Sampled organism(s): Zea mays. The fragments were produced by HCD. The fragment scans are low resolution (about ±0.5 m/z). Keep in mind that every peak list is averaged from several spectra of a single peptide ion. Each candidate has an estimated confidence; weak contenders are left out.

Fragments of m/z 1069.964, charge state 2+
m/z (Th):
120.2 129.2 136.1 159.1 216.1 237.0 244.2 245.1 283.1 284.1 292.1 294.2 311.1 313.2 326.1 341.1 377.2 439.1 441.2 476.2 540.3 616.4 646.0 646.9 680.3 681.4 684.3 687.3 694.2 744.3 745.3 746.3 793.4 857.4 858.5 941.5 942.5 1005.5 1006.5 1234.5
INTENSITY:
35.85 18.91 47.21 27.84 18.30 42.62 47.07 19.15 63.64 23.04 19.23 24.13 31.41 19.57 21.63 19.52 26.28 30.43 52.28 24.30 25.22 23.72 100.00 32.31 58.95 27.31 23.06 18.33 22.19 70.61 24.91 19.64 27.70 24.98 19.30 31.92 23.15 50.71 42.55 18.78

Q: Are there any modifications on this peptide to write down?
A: Yes, oxidation on M15 and oxidation on M16.

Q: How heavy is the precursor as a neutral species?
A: It is 2137.913 Da, since (m/z − 1.00728) × 2 gives that value.

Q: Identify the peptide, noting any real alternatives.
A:
1) FYQSWEDNPDIGFVM(ox)M(ox)K (confidence 99%)

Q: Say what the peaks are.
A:
ion	m/z
y2	294.2
y3	441.2
y4	540.3
y5	687.3
y6	744.3
y7	857.4
b2	311.1
b3	439.1
b5-18	694.2
a2	283.1
a5	684.3
imm(Y)	136.1
imm(W)	159.1
y6 isotope	745.3

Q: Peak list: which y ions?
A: y2, y3, y4, y5, y6 and y7.